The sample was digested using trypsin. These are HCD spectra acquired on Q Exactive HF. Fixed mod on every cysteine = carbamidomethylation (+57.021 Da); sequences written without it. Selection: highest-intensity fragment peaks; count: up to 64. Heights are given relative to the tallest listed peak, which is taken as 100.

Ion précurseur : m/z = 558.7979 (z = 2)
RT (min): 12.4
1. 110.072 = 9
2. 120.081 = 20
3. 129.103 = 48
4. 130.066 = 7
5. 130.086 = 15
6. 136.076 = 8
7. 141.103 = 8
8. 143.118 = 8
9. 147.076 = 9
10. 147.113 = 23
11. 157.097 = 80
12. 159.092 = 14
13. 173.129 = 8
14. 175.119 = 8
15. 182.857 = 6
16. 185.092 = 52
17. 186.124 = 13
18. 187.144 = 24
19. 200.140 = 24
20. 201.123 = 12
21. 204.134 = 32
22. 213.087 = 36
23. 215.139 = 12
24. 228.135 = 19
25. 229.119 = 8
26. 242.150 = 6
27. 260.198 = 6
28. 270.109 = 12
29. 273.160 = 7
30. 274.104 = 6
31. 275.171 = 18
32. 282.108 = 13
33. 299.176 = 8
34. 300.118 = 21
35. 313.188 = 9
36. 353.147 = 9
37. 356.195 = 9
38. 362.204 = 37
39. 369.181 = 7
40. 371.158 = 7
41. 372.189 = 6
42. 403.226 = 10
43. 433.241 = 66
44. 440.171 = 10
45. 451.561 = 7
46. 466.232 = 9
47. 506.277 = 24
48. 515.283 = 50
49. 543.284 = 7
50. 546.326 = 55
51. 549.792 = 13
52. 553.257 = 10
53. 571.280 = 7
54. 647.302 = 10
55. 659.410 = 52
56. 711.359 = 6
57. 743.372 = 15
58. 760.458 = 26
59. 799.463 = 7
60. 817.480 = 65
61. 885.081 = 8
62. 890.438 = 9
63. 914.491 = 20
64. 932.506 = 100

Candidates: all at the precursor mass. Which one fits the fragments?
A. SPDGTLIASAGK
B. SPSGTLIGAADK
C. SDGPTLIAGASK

Option A.

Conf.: 99%
Interpreted peaks:
129.103 → y1-H2O
130.086 → y1-NH3
147.113 → y1
157.097 → a2
185.092 → b2
186.124 → y2-H2O
187.144 → internal TL-CO
204.134 → y2
213.087 → internal PD
215.139 → internal TL
270.109 → internal PDG
274.104 → internal DGT
275.171 → y3
282.108 → b3-H2O
300.118 → b3
362.204 → y4
371.158 → internal PDGT
433.241 → y5
506.277 → y11-H2O²⁺
515.283 → y11²⁺
546.326 → y6
549.792 → parent-H2O²⁺
553.257 → b6-H2O
659.410 → y7
760.458 → y8
799.463 → y9-H2O
817.480 → y9
914.491 → y10-H2O
932.506 → y10